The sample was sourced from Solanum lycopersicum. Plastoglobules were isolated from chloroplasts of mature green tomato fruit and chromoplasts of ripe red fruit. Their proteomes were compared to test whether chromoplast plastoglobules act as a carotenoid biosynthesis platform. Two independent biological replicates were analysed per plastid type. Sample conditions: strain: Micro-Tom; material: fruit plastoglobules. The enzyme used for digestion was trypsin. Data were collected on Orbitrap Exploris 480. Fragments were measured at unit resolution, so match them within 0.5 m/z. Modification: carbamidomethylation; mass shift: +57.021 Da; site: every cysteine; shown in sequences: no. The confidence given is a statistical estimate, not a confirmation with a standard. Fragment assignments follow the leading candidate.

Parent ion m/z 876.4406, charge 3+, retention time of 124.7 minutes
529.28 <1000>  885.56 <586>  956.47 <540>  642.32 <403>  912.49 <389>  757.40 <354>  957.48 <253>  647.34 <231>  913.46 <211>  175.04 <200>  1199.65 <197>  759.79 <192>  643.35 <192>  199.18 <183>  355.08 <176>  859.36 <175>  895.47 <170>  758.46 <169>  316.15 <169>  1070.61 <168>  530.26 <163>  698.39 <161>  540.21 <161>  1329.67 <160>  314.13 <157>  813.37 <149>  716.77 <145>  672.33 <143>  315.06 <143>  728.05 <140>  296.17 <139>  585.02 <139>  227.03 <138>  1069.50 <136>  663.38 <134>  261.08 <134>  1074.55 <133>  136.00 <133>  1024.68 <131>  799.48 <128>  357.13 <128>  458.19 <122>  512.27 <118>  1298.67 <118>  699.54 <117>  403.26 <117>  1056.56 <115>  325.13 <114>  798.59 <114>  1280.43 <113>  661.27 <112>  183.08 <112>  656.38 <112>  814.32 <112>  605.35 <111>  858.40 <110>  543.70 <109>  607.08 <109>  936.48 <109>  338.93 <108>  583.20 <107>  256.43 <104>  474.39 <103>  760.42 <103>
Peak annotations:
y1 +R 175.04
y5 529.28
y6 +L 642.32
y7 +D 757.40
y8 +Q 885.56
y9 +A 956.47
y10 +L 1069.50
y12 +ME 1329.67
y16²⁺ 858.40
b6 698.39
b7 +D 813.37
b8 +V 912.49
b12 1298.67
y5-NH3 512.27
a2 199.18
y5 isotope 530.26
y6 isotope 643.35
y7 isotope 758.46
b8 isotope 913.46
y9 isotope 957.48
Peptide matches:
1. LLEDQVDVPSMAMELAQDLPSVAR [99%]
Modifications: none; Theoretical neutral mass: 2626.2982 Da; Precursor error: +0.7 ppm; Share of listed intensity explained: 49%; Backbone bonds with an ion: 11 of 23; Protein: Protein kinase domain-containing protein (ABC1K1, A0A3Q7HQ40); Residues whose order the peaks leave open: L1-V6, P9-A12, M13-E14, P20-A23